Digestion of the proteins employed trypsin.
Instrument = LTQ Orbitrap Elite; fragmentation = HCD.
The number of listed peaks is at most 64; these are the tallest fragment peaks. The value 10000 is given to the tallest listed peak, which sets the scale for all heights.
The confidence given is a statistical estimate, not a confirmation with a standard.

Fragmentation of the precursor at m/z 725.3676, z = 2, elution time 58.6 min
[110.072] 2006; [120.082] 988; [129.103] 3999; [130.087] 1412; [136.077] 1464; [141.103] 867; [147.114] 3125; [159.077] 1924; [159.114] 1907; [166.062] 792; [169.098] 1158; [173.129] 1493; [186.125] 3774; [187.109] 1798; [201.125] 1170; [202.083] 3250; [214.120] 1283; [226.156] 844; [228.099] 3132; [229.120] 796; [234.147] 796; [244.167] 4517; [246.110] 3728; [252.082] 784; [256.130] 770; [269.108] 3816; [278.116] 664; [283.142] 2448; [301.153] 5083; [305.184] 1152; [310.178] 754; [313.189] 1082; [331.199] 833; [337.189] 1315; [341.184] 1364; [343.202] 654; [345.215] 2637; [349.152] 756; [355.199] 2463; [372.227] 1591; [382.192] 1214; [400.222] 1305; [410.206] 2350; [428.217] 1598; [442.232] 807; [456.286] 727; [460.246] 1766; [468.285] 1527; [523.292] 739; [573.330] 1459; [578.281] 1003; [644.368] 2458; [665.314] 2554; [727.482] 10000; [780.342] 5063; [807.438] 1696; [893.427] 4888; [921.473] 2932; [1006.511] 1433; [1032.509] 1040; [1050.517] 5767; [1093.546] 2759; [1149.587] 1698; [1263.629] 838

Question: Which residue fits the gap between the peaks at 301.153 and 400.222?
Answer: Gap of 99.069 observed, consistent with residue mass 99.068 for valine (V).

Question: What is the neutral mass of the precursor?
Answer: 1448.721 Da, which is the difference m/z − 1.00728 multiplied by 2.

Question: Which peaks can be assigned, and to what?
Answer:
147.114	y1
244.167	y2
345.215	y3
460.246	y4
573.330	y5
644.368	y6
807.438	y7
921.473	y8
1050.517	y9
1149.587	y10
1263.629	y11
187.109	b2
301.153	b3
400.222	b4
129.103	y1-H2O
130.087	y1-NH3
226.156	y2-H2O
442.232	y4-H2O
1032.509	y9-H2O
169.098	b2-H2O
283.142	b3-H2O
159.114	a2
372.227	a4
349.152	internal-NYA
136.077	Imm-Y

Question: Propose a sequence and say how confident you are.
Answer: VSNVENYAIDTPK
Posterior probability: 99%

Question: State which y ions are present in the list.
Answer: y1, y2, y3, y4, y5, y6, y7, y8, y9, y10 and y11.

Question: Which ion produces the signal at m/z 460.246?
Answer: The ion y4 accounts for m/z 460.246: the last 4 residues (DTPK), charge 1+.